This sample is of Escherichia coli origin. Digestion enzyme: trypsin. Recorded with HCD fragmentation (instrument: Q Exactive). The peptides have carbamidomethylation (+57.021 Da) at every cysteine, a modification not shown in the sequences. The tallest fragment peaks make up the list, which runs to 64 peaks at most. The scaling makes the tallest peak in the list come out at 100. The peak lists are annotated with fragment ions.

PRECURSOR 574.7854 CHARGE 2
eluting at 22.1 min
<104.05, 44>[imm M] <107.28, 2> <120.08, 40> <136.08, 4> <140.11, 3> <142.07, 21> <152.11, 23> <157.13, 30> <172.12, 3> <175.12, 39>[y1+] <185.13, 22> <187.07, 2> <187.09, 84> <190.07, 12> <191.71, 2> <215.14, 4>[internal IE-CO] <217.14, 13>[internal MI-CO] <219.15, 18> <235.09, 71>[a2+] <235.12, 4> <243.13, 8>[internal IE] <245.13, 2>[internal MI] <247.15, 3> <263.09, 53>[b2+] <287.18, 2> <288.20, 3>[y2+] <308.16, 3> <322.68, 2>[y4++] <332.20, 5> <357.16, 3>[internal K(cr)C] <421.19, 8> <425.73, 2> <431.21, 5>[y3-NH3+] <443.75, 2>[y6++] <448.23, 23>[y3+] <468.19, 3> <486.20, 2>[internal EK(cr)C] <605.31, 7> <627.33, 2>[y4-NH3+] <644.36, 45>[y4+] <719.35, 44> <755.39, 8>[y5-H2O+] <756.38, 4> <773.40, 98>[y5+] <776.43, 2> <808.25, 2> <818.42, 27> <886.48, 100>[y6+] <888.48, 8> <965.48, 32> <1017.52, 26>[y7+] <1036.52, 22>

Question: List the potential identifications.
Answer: MMIEK(cr)CIR 0.99

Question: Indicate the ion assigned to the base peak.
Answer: The ion y6+ gives the peak at m/z 886.48; it corresponds to the last 6 residues (IEKCIR), charge 1+.

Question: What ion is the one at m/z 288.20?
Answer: Ion y2+ is the peak at m/z 288.20: the last 2 residues (IR), charge 1+.

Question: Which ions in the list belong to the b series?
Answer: b2.

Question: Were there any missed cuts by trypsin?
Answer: The peptide contains none.